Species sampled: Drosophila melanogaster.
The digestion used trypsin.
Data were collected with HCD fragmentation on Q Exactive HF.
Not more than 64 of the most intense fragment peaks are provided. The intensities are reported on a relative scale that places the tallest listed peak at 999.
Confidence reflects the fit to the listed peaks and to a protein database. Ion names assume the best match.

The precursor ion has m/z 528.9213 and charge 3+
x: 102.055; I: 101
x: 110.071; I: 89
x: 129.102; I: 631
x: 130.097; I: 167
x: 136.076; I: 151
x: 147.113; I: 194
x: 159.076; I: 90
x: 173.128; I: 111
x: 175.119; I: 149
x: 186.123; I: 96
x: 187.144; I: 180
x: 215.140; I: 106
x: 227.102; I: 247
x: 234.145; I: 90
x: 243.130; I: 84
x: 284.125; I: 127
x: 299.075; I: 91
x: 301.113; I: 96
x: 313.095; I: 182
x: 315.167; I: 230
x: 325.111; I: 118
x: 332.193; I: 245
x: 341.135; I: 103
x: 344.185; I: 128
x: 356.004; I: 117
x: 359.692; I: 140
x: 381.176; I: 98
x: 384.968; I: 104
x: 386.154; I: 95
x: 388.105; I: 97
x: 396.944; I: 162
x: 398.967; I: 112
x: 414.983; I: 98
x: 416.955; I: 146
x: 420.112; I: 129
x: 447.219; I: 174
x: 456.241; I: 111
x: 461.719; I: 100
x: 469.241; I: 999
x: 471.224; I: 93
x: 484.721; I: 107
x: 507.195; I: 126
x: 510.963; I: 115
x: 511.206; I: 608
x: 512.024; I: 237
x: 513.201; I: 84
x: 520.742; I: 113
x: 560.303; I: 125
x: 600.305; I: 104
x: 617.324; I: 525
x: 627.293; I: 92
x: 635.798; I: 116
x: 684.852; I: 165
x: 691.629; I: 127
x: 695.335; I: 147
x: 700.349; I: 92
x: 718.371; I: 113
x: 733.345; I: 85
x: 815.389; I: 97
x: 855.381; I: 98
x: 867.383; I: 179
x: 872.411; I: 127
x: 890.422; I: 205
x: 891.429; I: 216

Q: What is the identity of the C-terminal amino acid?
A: K = lysine.

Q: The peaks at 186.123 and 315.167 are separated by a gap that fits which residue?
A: A residue mass of 129.043, that of glutamate (E), matches the observed gap of 129.044.

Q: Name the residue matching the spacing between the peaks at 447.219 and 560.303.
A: That is a gap of 113.084, so it matches leucine or isoleucine (L/I) (residue mass 113.084).

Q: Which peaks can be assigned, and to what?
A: 102.055 = E immonium, 129.102 = y1-H2O, 147.113 = y1, 186.123 = b2, 284.125 = GEP internal, 301.113 = DGQ internal, 315.167 = b3, 332.193 = y3, 359.692 = y7++, 381.176 = EPGP internal, 447.219 = y4, 469.241 = b5, 484.721 = b10++, 560.303 = y5, 600.305 = y6-NH3, 617.324 = y6, 635.798 = y13++, 695.335 = b7, 718.371 = y7, 815.389 = y8-H2O, 867.383 = b9, 872.411 = y9-H2O, 890.422 = y9, 891.429 = y9 isotope

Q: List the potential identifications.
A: KGEPGPEGDTGLDGQK (high)